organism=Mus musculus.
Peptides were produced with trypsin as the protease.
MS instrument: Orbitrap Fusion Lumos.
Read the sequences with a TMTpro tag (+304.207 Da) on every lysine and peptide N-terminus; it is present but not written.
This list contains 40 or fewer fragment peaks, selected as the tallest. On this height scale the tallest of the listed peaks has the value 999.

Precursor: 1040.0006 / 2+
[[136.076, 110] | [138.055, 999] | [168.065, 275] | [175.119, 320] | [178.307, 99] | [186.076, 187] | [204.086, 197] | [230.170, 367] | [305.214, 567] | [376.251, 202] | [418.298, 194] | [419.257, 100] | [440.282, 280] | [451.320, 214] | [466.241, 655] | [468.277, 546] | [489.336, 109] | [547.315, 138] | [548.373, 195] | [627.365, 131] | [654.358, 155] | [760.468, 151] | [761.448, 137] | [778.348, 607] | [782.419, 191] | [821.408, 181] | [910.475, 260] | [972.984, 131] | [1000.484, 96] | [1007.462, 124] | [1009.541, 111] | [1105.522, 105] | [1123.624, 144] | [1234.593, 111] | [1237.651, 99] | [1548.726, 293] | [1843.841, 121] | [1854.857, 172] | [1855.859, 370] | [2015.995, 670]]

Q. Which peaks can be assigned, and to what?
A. 175.12 -> y1 +R, 466.24 -> y3 +YQ, 468.28 -> b1 +Y, 654.36 -> b2 +W, 782.42 -> b3 +Q, 910.48 -> b4 +Q, 1009.54 -> b5 +V, 1237.65 -> b7 +ID, 778.35 -> y6-CH4SO, 1105.52 -> y9-CH4SO, 440.28 -> a1, 136.08 -> immonium Y, 305.21 -> intact tag

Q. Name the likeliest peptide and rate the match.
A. YWQQVIDM[Oxidation]NDYQR (99%)

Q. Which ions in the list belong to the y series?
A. y1 and y3.

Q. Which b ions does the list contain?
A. b1, b2, b3, b4, b5 and b7.